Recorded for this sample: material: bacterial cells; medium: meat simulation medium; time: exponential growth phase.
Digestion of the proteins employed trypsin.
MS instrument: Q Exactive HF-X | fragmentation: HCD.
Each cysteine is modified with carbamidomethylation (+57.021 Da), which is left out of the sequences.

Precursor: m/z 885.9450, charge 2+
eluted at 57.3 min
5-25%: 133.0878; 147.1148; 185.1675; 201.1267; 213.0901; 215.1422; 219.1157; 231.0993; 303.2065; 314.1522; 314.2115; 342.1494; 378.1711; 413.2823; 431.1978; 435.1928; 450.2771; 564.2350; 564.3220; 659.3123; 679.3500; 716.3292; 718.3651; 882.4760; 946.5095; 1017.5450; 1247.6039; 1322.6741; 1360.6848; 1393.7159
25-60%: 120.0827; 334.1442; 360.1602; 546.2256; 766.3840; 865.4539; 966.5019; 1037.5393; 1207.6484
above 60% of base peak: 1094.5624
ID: ETFADLGATVSDNFGVK (very high)
Precursor mass error: +15.9 ppm; Share of listed intensity explained: 82%; Backbone bonds with an ion: 14 of 16; From protein: Phosphopentomutase (deoB, A0A1D2KBN2); Residues: 365-381; Protein's organism: Brochothrix thermosphacta; Observed mass: 1769.875 Da; Residues whose order the peaks leave open: E1-T2, G15-V16
Identified fragments:
| m/z | ion |
|---|---|
| 147.1148 | y1 |
| 303.2065 | y3 |
| 450.2771 | y4 |
| 564.3220 | y5 |
| 679.3500 | y6 |
| 766.3840 | y7 |
| 865.4539 | y8 |
| 966.5019 | y9 |
| 1037.5393 | y10 |
| 1094.5624 | y11 |
| 1207.6484 | y12 |
| 1322.6741 | y13 |
| 1393.7159 | y14 |
| 231.0993 | b2 |
| 378.1711 | b3 |
| 564.2350 | b5 |
| 213.0901 | b2-H2O |
| 360.1602 | b3-H2O |
| 431.1978 | b4-H2O |
| 546.2256 | b5-H2O |
| 659.3123 | b6-H2O |
| 716.3292 | b7-H2O |
| 201.1267 | TV internal |
| 219.1157 | FA internal |
| 334.1442 | FAD internal |
| 435.1928 | TFAD internal |
| 120.0827 | immonium F |